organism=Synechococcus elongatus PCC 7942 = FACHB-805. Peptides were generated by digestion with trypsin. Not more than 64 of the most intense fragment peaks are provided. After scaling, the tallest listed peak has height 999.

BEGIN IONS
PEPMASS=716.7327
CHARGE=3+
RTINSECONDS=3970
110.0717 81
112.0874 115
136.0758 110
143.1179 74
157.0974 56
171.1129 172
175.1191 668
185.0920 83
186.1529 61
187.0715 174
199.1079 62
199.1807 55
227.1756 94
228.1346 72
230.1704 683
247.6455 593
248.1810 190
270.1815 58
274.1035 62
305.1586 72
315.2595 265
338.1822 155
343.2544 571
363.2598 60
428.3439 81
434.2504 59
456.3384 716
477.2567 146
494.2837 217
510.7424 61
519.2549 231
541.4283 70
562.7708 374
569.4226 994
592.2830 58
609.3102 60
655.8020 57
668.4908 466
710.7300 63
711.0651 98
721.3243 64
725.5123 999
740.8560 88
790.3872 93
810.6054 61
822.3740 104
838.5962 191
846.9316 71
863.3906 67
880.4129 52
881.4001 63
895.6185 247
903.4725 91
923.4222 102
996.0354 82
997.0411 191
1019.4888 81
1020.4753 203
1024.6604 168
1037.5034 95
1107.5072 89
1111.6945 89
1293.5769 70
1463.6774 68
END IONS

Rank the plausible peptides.
[TMT6plex]-LILVGLGESPTTEDYRR
Posterior probability: 0.99

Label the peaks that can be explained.
112.0874 = Imm-R-17, 136.0758 = Imm-Y, 143.1179 = GL-28 internal, 157.0974 = VG internal, 171.1129 = GL internal, 175.1191 = y1, 185.0920 = SP internal, 187.0715 = GE internal, 199.1079 = PT internal, 199.1807 = IL-28 internal, 227.1756 = IL internal, 228.1346 = GLG internal, 230.1704 = whole tag, 247.6455 = y3^2+, 270.1815 = LVG internal, 274.1035 = GES internal, 305.1586 = y4^2+, 315.2595 = a1, 343.2544 = b1, 428.3439 = a2, 456.3384 = b2, 477.2567 = y3-17, 494.2837 = y3, 510.7424 = y8-17^2+, 519.2549 = y8^2+, 541.4283 = a3, 562.7708 = y9^2+, 569.4226 = b3, 592.2830 = y4-17, 609.3102 = y4, 655.8020 = y11^2+, 668.4908 = b4, 710.7300 = parent-18^3+, 711.0651 = parent-17^3+, 721.3243 = y5-17, 725.5123 = b5, 740.8560 = y13^2+, 790.3872 = y14^2+, 810.6054 = a6, 822.3740 = y6-17, 838.5962 = b6, 846.9316 = y15^2+, 895.6185 = b7, 903.4725 = y16^2+, 923.4222 = y7-17, 1019.4888 = y8-18, 1020.4753 = y8-17, 1024.6604 = b8, 1037.5034 = y8, 1107.5072 = y9-17, 1111.6945 = b9, 1293.5769 = y11-17, 1463.6774 = y13-17

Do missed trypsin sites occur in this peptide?
Missed cleavages: 1; C-terminal to R16.

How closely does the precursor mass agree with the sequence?
theoretical_mz=716.7336; error=-1.2 ppm.